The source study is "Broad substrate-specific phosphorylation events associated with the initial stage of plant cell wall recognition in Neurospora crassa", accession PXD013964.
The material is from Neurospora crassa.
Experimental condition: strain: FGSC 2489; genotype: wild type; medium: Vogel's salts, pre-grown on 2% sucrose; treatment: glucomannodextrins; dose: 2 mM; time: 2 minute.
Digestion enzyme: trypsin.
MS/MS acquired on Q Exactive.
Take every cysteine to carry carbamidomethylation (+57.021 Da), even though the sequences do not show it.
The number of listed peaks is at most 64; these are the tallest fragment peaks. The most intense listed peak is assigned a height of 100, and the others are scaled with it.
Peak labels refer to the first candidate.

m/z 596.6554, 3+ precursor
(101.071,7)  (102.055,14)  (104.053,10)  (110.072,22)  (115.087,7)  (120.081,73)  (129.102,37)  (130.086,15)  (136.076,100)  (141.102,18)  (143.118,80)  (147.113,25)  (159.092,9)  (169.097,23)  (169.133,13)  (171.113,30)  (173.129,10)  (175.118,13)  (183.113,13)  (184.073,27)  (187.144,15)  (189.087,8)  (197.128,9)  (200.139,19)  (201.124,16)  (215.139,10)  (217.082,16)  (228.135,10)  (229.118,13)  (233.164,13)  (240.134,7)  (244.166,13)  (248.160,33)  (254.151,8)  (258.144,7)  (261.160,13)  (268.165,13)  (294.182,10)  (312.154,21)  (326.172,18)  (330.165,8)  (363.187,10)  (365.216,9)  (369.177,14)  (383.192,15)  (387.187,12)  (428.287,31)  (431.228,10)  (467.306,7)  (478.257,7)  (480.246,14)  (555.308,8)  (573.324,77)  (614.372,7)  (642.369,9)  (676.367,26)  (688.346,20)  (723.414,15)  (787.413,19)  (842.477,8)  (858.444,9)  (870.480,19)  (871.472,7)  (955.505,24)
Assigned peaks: 147.113 (y1 +K) | 365.216 (y3 +FA) | 183.113 (y3++) | 480.246 (y4 +D) | 676.367 (y6 +PV) | 229.118 (b2 +LD) | 723.414 (b7) | 870.480 (b8 +F) | 129.102 (y1-H2O) | 130.086 (y1-NH3) | 200.139 (y2-H2O) | 201.124 (a2) | 268.165 (PGL internal) | 312.154 (PVD internal) | 326.172 (EPV internal) | 102.055 (E immonium) | 120.081 (F immonium)
Call: LDARPGLFLEPVDFAK, 90%
Modifications: none; Calculated mass: 1786.9618 Da; Precursor mass error: -9.7 ppm; Explained intensity: 30%; Bonds covered: 7 of 15; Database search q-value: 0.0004; Source protein: Pyruvate carboxylase (suc, Q7SHV6); Position in protein: 983-998; Order not fixed by the main ion series: L1-D2, A3-L7, L9-E10, P11-V12, F14-A15